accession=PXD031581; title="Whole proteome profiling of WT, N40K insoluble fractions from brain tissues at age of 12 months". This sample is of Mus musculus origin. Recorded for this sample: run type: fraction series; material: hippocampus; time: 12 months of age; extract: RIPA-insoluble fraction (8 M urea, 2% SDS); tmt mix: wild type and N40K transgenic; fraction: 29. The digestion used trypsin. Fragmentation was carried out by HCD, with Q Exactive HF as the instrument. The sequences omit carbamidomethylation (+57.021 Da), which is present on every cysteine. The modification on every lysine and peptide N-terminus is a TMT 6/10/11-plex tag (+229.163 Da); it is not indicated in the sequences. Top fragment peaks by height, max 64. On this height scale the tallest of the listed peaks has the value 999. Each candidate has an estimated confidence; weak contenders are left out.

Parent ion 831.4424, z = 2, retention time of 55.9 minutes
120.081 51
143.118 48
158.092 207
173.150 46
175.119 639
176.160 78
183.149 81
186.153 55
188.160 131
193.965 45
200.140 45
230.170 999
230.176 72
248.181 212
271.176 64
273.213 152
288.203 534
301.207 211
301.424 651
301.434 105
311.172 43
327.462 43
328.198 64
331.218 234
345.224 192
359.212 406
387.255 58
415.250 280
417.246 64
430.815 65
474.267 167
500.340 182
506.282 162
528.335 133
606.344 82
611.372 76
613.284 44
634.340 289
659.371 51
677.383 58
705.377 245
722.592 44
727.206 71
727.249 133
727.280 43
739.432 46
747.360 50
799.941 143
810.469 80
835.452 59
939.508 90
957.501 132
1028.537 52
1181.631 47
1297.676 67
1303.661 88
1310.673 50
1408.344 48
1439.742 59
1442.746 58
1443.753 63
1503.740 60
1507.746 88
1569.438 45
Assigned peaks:
175.119	y1
288.203	y2
345.224	y3
474.267	y4
747.360	y7
957.501	y9
1028.537	y10
1303.661	y12
359.212	b1
506.282	b2
634.340	b3
705.377	b4
158.092	y1-NH3
271.176	y2-NH3
328.198	y3-NH3
331.218	a1
606.344	a3
677.383	a4
613.284	int(PIGSEE)
120.081	imm(F)
230.170	whole tag
Leading candidate: EFQAPIGSEEGLR
Estimated probability: 0.99
Mods: only the fixed ones
Formula: C70[13C]4H117N18[15N]O24
Matched intensity: 53%
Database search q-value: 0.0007
From protein: Exonuclease 3'-5' domain-containing protein 2 (Exd2, Q8VEG4)
Measured neutral mass: 1660.870 Da
Order taken from the database: P5-I6, G7-E9